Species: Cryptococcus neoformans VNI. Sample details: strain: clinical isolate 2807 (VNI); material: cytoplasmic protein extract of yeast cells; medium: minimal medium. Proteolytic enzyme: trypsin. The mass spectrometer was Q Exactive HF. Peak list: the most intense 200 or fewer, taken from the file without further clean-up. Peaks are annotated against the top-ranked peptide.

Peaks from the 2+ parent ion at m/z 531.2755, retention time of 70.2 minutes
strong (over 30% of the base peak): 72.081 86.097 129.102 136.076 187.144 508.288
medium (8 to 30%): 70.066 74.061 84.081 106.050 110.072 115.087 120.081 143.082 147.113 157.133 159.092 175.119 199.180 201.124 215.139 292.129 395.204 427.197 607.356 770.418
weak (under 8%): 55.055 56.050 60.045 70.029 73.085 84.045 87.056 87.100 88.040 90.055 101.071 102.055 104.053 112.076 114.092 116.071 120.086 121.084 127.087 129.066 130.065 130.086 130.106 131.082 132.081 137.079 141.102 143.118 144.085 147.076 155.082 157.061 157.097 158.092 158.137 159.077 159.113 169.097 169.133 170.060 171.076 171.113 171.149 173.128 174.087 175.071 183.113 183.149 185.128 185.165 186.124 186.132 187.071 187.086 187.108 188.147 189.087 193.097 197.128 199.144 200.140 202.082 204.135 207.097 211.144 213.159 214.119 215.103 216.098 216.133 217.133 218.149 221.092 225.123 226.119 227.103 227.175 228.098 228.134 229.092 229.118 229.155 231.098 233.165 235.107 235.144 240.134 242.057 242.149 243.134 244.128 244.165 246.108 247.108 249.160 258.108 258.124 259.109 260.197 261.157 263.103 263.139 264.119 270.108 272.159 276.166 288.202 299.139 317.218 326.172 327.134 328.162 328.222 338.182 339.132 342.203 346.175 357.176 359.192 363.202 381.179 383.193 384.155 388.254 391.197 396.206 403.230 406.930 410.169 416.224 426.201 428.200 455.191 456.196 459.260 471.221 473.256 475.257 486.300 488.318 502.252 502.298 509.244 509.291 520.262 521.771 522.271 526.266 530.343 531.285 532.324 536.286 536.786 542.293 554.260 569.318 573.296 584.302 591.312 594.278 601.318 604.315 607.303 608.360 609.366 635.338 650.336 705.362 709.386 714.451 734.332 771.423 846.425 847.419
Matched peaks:
- 72.08: imm(V)
- 73.09: imm(V) M+1
- 86.10: imm(L/I)
- 87.10: imm(L/I) M+1
- 101.07: a2
- 129.07: b2
- 136.08: imm(Y)
- 137.08: imm(Y) M+1
- 143.12: internal LG-28
- 158.09: y1-17
- 171.11: internal LG
- 175.12: y1
- 185.17: internal VL-28
- 193.10: internal GY-28
- 213.16: internal VL
- 221.09: internal GY
- 235.14: internal YV-28
- 263.14: internal YV
- 292.13: b3
- 299.14: internal YY-28
- 327.13: internal YY
- 338.18: y2
- 384.16: internal GYY
- 395.20: y3
- 396.21: y3 M+1
- 426.20: internal YYV
- 427.20: a4
- 428.20: a4 M+1
- 455.19: b4
- 456.20: b4 M+1
- 508.29: y4
- 509.29: y4 M+1
- 522.27: precursor-18^2
- 526.27: a5
- 554.26: b5
- 607.36: y5
- 608.36: y5 M+1
- 609.37: y5 M+2
- 770.42: y6
- 771.42: y6 M+1
Candidates, best first: {"AGYYVLGYR": "confident, 99%"}
Mods: none
Calculated monoisotopic mass: 1060.5342 Da
Intensity explained: 43%
Protein: Dipeptidyl aminopeptidase (CNAG_06416, J9W104)
Protein positions: 569-577
Measured neutral mass: 1060.536 Da
Order not fixed by the main ion series: A1-G2